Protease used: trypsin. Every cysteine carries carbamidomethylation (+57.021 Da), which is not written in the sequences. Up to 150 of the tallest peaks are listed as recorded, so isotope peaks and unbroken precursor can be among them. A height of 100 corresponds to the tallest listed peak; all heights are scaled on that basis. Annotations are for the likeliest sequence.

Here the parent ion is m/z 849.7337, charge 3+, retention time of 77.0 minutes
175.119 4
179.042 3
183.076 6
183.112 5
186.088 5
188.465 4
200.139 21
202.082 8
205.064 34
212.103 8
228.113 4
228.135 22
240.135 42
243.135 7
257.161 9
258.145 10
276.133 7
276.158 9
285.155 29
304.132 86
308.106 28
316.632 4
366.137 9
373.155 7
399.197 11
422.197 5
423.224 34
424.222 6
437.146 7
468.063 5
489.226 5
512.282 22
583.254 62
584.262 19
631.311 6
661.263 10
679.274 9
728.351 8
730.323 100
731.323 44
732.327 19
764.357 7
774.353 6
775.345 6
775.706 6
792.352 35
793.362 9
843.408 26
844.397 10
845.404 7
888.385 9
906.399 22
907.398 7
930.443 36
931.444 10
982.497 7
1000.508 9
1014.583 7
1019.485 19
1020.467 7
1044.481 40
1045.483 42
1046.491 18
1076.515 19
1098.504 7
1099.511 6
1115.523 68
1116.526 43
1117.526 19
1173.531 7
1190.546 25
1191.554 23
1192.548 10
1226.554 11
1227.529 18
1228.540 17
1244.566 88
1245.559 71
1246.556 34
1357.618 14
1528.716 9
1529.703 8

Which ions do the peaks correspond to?
y2 = 276.158, y3 = 423.224, y4 = 583.254, y5 = 730.323, y6 = 843.408, y7 = 930.443, y8 = 1044.481, y9 = 1115.523, y10 = 1244.566, y13 = 1528.716, b2 = 205.064, b3 = 304.132, b8 = 679.274, b9 = 792.352, b11 = 906.399, b12 = 1019.485, b13 = 1076.515, b14 = 1190.546, y2-H2O = 258.145, y9-NH3 = 1098.504, y10-H2O = 1226.554, y10-NH3 = 1227.529, b3-CH4SO = 240.135, b4-H2O = 373.155, b8-H2O = 661.263, b9-H2O = 774.353, b11-H2O = 888.385, b14-NH3 = 1173.531, a3 = 276.133, a9 = 764.357, int AN = 186.088, int NI-CO = 200.139, int NS = 202.082, int NI = 228.135, int IE = 243.135, int LGN = 285.155, int FC = 308.106, int CFE = 437.146, y4 M+1 = 584.262, y5 M+1 = 731.323, y5 M+2 = 732.327, b9 M+1 = 793.362, b11 M+1 = 907.398, y7 M+1 = 931.444, y8 M+1 = 1045.483, y8 M+2 = 1046.491, y9-NH3 M+1 = 1099.511, y9 M+1 = 1116.526, y9 M+2 = 1117.526, b14 M+1 = 1191.554, b14 M+2 = 1192.548, y10-NH3 M+1 = 1228.540

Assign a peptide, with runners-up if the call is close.
M[Oxidation]GVSSGSGIGGLGNIEANSIFCFEK
Match confidence: 0.99

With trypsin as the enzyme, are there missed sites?
Count: 0.

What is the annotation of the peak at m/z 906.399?
m/z 906.399 represents b11, namely the first 11 residues (MGVSSGSGIGG), charge 1+.

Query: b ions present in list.
b2, b3, b8, b9, b11, b12, b13 and b14.